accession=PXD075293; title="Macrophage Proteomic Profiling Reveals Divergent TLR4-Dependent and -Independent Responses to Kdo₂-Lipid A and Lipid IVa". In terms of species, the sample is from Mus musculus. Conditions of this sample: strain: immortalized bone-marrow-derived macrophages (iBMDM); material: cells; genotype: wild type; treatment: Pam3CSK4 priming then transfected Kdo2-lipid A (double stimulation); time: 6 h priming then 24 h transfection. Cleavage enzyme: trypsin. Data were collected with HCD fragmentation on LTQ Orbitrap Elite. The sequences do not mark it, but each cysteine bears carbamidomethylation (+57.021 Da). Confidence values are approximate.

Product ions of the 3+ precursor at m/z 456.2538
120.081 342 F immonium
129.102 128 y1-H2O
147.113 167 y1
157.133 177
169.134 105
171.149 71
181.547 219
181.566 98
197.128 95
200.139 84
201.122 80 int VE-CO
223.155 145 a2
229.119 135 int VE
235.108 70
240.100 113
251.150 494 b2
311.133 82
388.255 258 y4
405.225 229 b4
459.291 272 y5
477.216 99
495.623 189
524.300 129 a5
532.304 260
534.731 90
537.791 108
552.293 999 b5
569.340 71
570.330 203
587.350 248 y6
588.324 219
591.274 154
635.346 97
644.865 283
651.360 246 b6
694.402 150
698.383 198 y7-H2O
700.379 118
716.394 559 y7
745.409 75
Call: HLPGFVEQAGALK
Probability correct: 0.99
Mods: none | Molecular formula: C63H99N17O17 | Protein match: Peroxiredoxin-5, mitochondrial (Prdx5, P99029) | Protein's organism: Mus musculus | Neutral mass: 1365.740 Da